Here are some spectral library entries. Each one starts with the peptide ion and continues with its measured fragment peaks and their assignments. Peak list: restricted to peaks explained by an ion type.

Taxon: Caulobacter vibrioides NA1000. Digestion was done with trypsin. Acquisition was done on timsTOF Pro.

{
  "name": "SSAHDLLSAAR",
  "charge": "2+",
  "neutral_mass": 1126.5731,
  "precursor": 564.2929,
  "mzs": [253.093,296.133,317.193,324.132,355.171,383.167,404.225,411.165,432.740,441.717,498.197,517.308,555.288,611.279,630.392,724.363,727.408,728.403,745.420,882.481,953.525,1040.538,1127.582],
  "intensities": [2,1,2,3,7,6,10,1,2,2,10,19,3,9,16,3,1,1,27,40,13,5,100],
  "annotation": ["internal-HD","internal-SAH","y3","internal-AHD","a4","b4","y4","internal-SAHD","y8-H2O++","b9++","b5","y5","prec-H2O++","b6","y6","b7","y7-H2O","y7-NH3","y7","y8","y9","y10","prec"]
}
Assignment confidence: near certain, 99%

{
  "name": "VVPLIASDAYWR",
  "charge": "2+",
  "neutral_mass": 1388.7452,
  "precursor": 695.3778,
  "mzs": [211.142,227.175,296.195,324.225,395.265,522.365,524.266,539.264,595.302,596.311,645.850,686.373,710.327,777.441,797.354,868.394,963.461,981.474,1094.559,1173.606,1191.614,1290.691],
  "intensities": [6,2,3,9,13,3,2,2,8,54,3,2,10,4,27,40,3,29,6,3,100,6],
  "annotation": ["internal-PL","internal-LI","b3","internal-PLI","internal-PLIA","b5","y3","y9-NH3++","y4","y10++","y11++","prec-H2O++","y5","b8-H2O","y6","y7","y8-H2O","y8","y9","y10-H2O","y10","y11"]
}
Assignment confidence: near certain, 99%